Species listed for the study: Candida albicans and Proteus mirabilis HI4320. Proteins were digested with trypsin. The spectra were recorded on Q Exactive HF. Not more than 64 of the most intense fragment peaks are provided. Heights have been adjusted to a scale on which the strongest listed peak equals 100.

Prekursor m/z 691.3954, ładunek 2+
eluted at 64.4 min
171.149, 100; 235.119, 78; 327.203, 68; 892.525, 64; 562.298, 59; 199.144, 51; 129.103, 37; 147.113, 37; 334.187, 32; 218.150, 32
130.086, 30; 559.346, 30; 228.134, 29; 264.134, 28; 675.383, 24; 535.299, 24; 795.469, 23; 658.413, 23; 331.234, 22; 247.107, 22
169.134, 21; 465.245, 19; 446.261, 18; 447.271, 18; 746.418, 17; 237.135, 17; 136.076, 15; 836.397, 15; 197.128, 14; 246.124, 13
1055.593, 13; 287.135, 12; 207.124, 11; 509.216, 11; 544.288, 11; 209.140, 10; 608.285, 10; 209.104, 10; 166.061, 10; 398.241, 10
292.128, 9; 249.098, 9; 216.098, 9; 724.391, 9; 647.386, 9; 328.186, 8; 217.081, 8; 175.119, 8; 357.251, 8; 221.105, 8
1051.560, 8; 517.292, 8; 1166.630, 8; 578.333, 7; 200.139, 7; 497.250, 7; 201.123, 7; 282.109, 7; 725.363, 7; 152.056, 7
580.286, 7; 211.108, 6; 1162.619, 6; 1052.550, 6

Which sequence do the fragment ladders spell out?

Precursor m/z 691.3954, charge 2+, neutral mass 1380.776 Da.

We read the y series from the C-terminus, starting from water plus a proton (19.018):
y1 147.113: +128.095 = K
y2 218.150: +71.037 = A
y3 331.234: +113.084 = L/I
y4 446.261: +115.027 = D
y5 559.346: +113.085 = L/I
y6 658.413: +99.067 = V
y7 795.469: +137.056 = H
y8 892.525: +97.056 = P
y9 1055.593: +163.068 = Y
MH+ minus the last y ion: 326.19 = an open gap

b series, N-terminal residue first, counted from a proton (1.007):
b2 199.144: +198.137 = possibly V + V
b3 327.203: +128.059 = Q
b(n) 1051.560: +724.357 = an open gap
From: last b ion; to: whole peptide (MH+ - H2O); difference: 312.21 = possibly R + R

Partial sequence: [198.137 Da]QYPHVLDLAK. L stands for leucine or isoleucine, which have the same mass.

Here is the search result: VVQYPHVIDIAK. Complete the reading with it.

198.137: VV, 198.137 by calculation
Total: 1380.777 Da calculated, 1380.776 Da from the precursor.

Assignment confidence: 0.99
Ion assignments:
147.113: y1
218.150: y2
331.234: y3
446.261: y4
559.346: y5
658.413: y6
795.469: y7
398.241: y7^2+
892.525: y8
1055.593: y9
199.144: b2
327.203: b3
1051.560: b9
129.103: y1-H2O
130.086: y1-NH3
200.139: y2-H2O
201.123: y2-NH3
1166.630: y10-NH3
171.149: a2
207.124: int. PH-CO
209.140: int. HV-CO
228.134: int. VQ
235.119: int. PH
237.135: int. HV
264.134: int. QY-CO
292.128: int. QY
328.186: int. VID
334.187: int. PHV
447.271: int. PHVI
465.245: int. HVID
497.250: int. YPHV
562.298: int. PHVID
675.383: int. PHVIDI
136.076: imm Y